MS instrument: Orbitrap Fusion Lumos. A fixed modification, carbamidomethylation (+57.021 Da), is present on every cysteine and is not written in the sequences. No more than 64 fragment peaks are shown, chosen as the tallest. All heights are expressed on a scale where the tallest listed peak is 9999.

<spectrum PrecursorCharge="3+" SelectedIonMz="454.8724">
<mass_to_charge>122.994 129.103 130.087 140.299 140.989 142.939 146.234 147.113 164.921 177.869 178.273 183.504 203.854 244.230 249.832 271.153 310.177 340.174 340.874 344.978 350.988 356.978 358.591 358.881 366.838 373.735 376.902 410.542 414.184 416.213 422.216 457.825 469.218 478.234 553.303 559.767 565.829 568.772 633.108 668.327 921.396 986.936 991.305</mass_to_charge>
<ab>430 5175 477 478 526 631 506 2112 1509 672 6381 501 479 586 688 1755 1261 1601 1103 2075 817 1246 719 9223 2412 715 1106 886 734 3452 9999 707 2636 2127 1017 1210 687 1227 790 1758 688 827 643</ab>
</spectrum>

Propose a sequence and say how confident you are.
RNS[Phospho]EKDDKYK
Match probability: 99%

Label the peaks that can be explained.
129.103 (y1-18) | 130.087 (y1-17) | 147.113 (y1) | 271.153 (b2) | 310.177 (y2) | 340.174 (b3-98) | 414.184 (b7-98^2+) | 422.216 (prec-98^3+) | 469.218 (b4-98) | 478.234 (b8-98^2+) | 553.303 (y4) | 559.767 (b9-98^2+) | 668.327 (y5)

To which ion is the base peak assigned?
Identity of m/z 422.216: prec-98^3+ - the whole peptide after loss of phosphoric acid.

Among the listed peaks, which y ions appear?
y1, y2, y4 and y5.

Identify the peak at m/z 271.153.
It is b2 at m/z 271.153: the first 2 residues (RN), charge 1+.

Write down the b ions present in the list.
b2.